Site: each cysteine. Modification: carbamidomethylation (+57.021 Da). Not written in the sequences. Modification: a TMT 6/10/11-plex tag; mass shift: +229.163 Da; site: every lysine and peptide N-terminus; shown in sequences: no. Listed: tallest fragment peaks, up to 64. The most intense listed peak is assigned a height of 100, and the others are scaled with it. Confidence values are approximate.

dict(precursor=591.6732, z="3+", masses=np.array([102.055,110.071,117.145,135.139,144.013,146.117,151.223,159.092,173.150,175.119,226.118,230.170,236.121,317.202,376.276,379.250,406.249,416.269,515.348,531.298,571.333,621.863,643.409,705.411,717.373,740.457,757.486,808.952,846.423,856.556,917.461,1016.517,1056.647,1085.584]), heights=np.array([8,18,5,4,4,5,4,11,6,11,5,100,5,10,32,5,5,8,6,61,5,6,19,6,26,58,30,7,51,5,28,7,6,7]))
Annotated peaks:
376.276  y1 +K
757.486  y4 +PQR
379.250  y4++
856.556  y5 +V
1056.647  y7 +EA
621.863  y8++ +W
317.202  b1 +S
416.269  b2 +V
531.298  b3 +D
717.373  b4 +W
846.423  b5 +E
917.461  b6 +A
1016.517  b7 +V
515.348  y2-NH3
643.409  y3-NH3
740.457  y4-NH3
226.118  internal PQ
102.055  imm E
159.092  imm W
230.170  cleaved tag
Plausible peptides:
1. SVDWEAVPQRK 99%
Modifications: only the fixed ones; Molecular formula: C74[13C]8H131N19[15N]2O22; Calculated mass: 1771.9987 Da; Precursor mass error: -0.5 ppm; Matched intensity: 84%; Bond coverage: 8 of 10; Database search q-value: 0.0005

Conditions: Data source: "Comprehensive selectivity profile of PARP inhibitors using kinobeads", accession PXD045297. The specimen is from Homo sapiens. Recorded for this sample: material: lysate mix of HEK293, K-562, HepG2 cells and placenta; method: kinobeads pull-down, TMT labelled. Peptides were produced with trypsin as the protease.